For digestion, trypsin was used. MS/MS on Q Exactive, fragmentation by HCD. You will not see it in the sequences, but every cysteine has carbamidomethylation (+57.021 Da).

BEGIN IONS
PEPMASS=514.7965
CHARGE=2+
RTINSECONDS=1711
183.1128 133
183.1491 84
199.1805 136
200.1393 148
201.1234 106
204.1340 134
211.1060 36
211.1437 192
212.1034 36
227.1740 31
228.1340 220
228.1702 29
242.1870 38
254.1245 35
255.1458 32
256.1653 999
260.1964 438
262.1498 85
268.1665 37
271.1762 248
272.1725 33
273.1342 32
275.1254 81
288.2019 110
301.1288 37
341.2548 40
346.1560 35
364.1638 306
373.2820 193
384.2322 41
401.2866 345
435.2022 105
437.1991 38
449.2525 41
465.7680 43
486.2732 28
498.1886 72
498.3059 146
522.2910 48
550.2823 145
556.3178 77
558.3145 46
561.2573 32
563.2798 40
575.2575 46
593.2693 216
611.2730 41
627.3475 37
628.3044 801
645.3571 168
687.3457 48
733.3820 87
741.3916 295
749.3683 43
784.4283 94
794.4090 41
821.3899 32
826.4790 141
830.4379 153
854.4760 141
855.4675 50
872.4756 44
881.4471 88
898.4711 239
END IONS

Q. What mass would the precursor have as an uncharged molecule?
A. The calculation (m/z − 1.00728) × 2 returns 1027.578 Da.

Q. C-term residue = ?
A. Arginine (R)

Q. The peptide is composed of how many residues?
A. It contains 8 residues.

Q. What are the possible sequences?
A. LNREDLLR
Reliability: 99%

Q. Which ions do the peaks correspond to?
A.
mz,ion
288.2019,y2
401.2866,y3
645.3571,y5
228.1340,b2
384.2322,b3
628.3044,b5
741.3916,b6
854.4760,b7
271.1762,y2-NH3
498.3059,y4-H2O
627.3475,y5-H2O
784.4283,y6-NH3
898.4711,y7-NH3
449.2525,y7-H2O++
211.1060,b2-NH3
611.2730,b5-NH3
200.1393,a2
826.4790,a7
Probable co-eluting peptide: TPIHHYSGNNLDLGTACGK (4+), giving y2 204.1340, y3 364.1638, y4 435.2022, y6 593.2693, b6 749.3683